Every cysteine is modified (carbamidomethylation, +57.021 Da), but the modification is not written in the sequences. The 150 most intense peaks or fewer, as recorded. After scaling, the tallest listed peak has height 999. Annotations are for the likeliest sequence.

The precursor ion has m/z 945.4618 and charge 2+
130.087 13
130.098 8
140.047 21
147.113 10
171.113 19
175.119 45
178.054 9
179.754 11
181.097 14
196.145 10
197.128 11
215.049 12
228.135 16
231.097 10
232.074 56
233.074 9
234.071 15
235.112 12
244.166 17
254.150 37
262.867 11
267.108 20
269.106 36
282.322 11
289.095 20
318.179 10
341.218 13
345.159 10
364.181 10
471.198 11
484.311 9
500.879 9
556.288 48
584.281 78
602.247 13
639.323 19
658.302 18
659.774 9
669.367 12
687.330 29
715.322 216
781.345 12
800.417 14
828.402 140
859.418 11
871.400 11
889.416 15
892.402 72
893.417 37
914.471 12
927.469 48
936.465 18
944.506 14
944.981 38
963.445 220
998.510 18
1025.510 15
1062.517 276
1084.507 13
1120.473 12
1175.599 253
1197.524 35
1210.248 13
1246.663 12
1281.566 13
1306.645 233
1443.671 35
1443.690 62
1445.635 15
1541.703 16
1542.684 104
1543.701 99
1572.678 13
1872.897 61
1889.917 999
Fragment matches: {"171.113": "b(2)", "175.119": "y(1)", "267.108": "int EH", "269.106": "int HM", "318.179": "b(3)", "471.198": "int GFEH", "556.288": "a(5)", "584.281": "b(5)", "658.302": "y(5)", "687.330": "a(6)", "715.322": "b(6)", "828.402": "b(7)", "892.402": "y(7)", "927.469": "b(8)", "936.465": "precursor-H2O^2", "963.445": "y(8)", "998.510": "b(9)", "1062.517": "y(9)", "1175.599": "y(10)", "1306.645": "y(11)", "1443.690": "y(12)", "1889.917": "precursor"}
Peptide: IGFEHMIVASFNHMTR
How sure: 99%
PTMs: none | Theoretical neutral mass: 1888.9076 Da | Error: +0.7 ppm | Explained intensity: 73% | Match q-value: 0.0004 | From protein: Uncharacterized protein (NEMVEDRAFT_v1g246312, A7SN52) | Taxon: Nematostella vectensis | Precursor neutral mass: 1888.909 Da | Order not fixed by the main ion series: I1-G2, S10-F11, N12-T15

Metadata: This one is from Nematostella vectensis. The peptides result from digestion with trypsin. Measured on Q Exactive. Fragment m/z values are singly charged equivalents where a charge could be assigned, and as recorded otherwise.